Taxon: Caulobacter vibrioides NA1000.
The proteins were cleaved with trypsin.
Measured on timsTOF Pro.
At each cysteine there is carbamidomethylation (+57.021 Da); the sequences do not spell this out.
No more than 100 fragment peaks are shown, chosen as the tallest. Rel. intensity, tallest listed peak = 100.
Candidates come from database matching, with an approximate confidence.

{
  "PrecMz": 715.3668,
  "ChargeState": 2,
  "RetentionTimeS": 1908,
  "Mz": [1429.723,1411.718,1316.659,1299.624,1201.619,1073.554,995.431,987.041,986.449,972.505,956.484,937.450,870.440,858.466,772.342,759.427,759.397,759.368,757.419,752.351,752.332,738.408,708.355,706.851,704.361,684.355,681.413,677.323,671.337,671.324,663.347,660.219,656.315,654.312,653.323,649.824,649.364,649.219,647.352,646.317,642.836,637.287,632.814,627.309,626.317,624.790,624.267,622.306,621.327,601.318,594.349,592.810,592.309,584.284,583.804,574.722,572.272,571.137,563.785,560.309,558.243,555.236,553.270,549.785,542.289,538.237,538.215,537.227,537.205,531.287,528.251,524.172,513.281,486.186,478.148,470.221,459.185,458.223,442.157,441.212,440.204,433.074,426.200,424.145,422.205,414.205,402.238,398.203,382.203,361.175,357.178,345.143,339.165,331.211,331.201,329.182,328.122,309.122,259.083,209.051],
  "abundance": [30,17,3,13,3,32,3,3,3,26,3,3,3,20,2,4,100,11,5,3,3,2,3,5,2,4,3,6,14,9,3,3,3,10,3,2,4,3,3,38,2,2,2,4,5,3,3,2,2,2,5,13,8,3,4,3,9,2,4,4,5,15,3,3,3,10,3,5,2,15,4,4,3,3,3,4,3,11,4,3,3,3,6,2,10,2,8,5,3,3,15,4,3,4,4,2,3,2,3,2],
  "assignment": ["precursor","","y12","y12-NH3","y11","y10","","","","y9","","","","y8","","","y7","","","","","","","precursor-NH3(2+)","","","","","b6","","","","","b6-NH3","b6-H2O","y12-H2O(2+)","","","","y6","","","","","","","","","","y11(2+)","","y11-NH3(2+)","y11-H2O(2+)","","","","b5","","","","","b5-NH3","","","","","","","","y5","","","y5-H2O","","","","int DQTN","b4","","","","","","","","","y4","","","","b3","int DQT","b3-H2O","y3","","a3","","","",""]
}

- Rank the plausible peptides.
  LDQTNVLDEAGVR
Assignment confidence: 99%
Lower-ranked matches: none

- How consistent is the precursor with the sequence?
  The theoretical m/z is 715.3677, which gives an error of -1.3 ppm.

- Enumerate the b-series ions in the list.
  b3, b4, b5 and b6.

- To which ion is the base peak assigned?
  For m/z 759.397, the assignment is y7: the last 7 residues (LDEAGVR), charge 1+.